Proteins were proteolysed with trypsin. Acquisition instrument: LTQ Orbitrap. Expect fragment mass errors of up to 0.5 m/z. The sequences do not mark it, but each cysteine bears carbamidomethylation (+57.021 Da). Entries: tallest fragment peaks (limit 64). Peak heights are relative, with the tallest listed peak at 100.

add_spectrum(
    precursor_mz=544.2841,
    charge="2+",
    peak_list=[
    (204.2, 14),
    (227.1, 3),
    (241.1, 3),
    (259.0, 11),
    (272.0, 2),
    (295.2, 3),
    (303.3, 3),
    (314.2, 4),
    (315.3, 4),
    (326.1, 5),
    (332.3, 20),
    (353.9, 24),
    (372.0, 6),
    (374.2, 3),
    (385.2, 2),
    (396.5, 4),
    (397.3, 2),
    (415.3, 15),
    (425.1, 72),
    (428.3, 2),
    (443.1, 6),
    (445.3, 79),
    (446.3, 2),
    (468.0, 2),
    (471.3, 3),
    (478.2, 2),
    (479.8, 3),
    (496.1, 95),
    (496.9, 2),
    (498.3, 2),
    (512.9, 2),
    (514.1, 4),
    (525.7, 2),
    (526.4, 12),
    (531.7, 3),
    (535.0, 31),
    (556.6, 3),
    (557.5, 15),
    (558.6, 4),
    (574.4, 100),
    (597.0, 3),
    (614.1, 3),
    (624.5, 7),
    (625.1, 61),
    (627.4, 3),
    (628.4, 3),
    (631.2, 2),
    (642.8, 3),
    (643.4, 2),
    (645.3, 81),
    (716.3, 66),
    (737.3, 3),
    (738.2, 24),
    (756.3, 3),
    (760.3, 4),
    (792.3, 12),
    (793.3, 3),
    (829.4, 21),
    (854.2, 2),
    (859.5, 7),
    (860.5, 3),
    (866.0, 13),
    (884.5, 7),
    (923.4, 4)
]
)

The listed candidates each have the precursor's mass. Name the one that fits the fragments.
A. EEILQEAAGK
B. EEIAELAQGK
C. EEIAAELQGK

Answer: C (EEIAAELQGK). Count of matched b and y ions: 8 for A, 12 for B and 16 for C.

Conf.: 99%
Annotation: [(204.2, "y2"), (241.1, "b2-18"), (259.0, "b2"), (332.3, "y3"), (353.9, "b3-18"), (372.0, "b3"), (415.3, "a4 or y8(2+)"), (425.1, "b4-18"), (443.1, "b4"), (445.3, "y4"), (446.3, "y4 iso1"), (514.1, "b5"), (535.0, "precursor-18(2+)"), (574.4, "y5"), (628.4, "y6-17"), (643.4, "b6"), (645.3, "y6"), (716.3, "y7"), (738.2, "b7-18"), (756.3, "b7"), (829.4, "y8"), (884.5, "b8"), (923.4, "b9-18")]